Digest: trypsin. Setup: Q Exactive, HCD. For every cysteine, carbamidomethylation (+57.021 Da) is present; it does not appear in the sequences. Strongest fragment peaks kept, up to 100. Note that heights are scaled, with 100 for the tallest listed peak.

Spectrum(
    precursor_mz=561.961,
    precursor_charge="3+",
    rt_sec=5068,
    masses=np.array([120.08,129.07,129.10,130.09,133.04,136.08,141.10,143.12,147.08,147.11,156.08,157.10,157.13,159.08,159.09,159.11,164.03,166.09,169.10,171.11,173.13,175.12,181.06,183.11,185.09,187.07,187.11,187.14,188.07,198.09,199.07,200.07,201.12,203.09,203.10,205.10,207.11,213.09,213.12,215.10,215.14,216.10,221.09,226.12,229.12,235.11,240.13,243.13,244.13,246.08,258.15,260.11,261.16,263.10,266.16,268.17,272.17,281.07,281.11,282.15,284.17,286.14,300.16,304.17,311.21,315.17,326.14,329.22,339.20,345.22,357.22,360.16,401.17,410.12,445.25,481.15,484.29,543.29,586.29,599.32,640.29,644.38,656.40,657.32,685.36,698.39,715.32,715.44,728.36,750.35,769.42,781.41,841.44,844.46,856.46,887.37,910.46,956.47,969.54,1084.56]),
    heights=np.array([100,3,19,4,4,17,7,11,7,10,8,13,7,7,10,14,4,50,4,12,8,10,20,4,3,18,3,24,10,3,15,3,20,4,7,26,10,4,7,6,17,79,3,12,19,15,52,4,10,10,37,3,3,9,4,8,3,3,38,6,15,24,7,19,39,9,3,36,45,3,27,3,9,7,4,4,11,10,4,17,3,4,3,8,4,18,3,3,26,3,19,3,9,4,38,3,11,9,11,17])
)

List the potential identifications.
SQVGEVDLSAVDSLHK (confidence 99%)

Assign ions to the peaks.
- y1-H2O, 129.10
- y1-NH3, 130.09
- y1, 147.11
- b2-H2O, 198.09
- b2-NH3, 199.07
- b2, 216.10
- internal SAV-H2O, 240.13
- internal SAV, 258.15
- y2-H2O, 266.16
- y2, 284.17
- internal VGE, 286.14
- b3, 315.17
- internal GEVD, 401.17
- y4, 484.29
- y5, 599.32
- y13^2, 685.36
- y6, 698.39
- b7, 715.32
- y7, 769.42
- y8, 856.46
- y9, 969.54
- y10, 1084.56

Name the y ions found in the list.
y1, y2, y4, y5, y6, y7, y8, y9, y10 and y13.